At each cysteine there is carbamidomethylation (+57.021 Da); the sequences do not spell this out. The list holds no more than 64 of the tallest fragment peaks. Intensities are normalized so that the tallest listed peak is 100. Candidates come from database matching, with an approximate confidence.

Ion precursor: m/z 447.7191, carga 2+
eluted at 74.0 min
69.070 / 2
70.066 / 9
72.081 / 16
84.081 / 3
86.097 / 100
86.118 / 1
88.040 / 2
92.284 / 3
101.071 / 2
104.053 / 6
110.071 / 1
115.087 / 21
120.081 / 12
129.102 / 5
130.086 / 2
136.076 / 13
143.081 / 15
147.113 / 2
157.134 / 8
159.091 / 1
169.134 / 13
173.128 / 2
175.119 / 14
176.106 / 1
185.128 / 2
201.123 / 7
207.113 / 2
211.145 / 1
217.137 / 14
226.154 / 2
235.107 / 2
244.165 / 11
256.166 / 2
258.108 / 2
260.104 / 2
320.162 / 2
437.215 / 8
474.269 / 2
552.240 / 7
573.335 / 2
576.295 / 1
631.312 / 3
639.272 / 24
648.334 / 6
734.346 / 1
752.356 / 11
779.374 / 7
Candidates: {"AALSDFDR": "99%"}
PTMs: none
Molecular formula: C38H59N11O14
Monoisotopic mass: 893.4243 Da
Source protein: RL14, ribosomal protein 14 60S large ribosomal subunit (RL14, B8BUA7)
Neutral mass: 893.424 Da
Order not fixed by the main ion series: F6-D7
Peak labels: 86.097 (imm(L/I)) | 88.040 (imm(D)) | 115.087 (a2) | 120.081 (imm(F)) | 143.081 (b2) | 157.134 (internal AL-CO) | 173.128 (internal LS-CO) | 175.119 (y1) | 185.128 (internal AL) | 201.123 (internal LS) | 256.166 (b3) | 437.215 (y3) | 552.240 (y4) | 639.272 (y5) | 734.346 (y6-H2O) | 752.356 (y6)

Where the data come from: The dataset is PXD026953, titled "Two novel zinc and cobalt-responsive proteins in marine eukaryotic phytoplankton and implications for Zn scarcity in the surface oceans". Sample details: organism: Thalassiosira pseudonana; strain: CCMP1335; material: whole cells; treatment: zinc added (no cobalt); time: log phase; medium: EDTA-buffered trace metal seawater medium. Enzyme used for proteolysis: trypsin. For these measurements the instrument was Q Exactive.